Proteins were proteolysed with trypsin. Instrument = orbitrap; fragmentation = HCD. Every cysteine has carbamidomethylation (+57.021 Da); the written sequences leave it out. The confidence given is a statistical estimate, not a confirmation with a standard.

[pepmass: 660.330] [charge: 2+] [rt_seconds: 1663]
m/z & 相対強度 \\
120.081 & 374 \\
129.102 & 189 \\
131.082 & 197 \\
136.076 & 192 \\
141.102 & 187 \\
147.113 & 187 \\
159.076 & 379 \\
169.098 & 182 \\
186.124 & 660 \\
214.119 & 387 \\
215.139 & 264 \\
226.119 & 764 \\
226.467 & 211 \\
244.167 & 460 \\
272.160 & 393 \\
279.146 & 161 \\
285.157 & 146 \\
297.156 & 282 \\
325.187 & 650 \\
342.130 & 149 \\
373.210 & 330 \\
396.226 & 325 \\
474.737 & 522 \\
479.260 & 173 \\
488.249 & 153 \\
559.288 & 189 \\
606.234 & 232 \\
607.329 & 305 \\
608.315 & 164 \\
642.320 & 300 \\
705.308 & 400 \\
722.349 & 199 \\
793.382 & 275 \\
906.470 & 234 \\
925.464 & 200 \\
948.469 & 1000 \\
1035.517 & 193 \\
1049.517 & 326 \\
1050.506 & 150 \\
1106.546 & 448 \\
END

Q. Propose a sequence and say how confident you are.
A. NVAELADTPAYR
Confidence: 99%

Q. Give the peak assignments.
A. 136.08 immonium Y, 186.12 a2, 214.12 b2, 285.16 b3, 607.33 y5, 722.35 y6, 793.38 y7, 906.47 y8, 1035.52 y9, 1106.55 y10

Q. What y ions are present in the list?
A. y5, y6, y7, y8, y9 and y10.

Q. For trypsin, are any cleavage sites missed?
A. It has none.

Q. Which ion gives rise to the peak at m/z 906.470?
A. The m/z 906.470 peak is y8, meaning the last 8 residues (LADTPAYR), charge 1+.